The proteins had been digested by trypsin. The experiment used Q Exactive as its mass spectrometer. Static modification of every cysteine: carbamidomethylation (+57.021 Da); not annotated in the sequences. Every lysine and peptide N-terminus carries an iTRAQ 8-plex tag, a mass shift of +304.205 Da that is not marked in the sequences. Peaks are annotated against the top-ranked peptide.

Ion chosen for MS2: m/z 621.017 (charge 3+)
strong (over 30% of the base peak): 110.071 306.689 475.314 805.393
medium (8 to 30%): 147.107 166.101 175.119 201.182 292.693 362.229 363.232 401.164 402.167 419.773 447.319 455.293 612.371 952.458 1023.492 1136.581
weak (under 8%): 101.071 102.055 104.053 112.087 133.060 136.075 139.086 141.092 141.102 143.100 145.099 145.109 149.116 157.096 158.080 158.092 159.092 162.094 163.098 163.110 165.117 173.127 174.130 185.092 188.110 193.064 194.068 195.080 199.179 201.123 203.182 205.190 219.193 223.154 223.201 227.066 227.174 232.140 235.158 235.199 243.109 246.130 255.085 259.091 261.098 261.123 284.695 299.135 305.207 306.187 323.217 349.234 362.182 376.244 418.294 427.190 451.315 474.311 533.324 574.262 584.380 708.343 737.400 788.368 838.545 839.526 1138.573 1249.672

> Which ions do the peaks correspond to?
Imm-Q: 101.071
Imm-H: 110.071
Imm-R-17: 112.087
int. PS-28: 157.096
y_1-17: 158.092
y_1: 175.119
int. PS: 185.092
int. IL-28: 199.179
int. IL: 227.174
y_2: 232.140
int. NQ: 243.109
int. PSN: 299.135
b_3^2: 306.689
y_3-17: 362.182
b_1: 362.229
b_4^2: 363.232
b_5^2: 419.773
int. PSNQ: 427.190
a_2: 447.319
b_6^2: 455.293
b_2: 475.314
int. PSNQF: 574.262
a_3: 584.380
b_3: 612.371
y_6: 708.343
y_7-17: 788.368
y_7: 805.393
b_5: 838.545
y_8: 952.458
y_9: 1023.492
y_10: 1136.581
y_11: 1249.672

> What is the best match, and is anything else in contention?
GLHILAFPSNQFGR (confident, 99%)

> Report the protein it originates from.
Glutathione peroxidase (A0A1X8VCI0), residues 64 to 77.

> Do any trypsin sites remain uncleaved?
The peptide contains none.

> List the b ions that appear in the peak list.
b1, b2, b3, b4, b5 and b6.

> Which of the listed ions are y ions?
y1, y2, y6, y7, y8, y9, y10 and y11.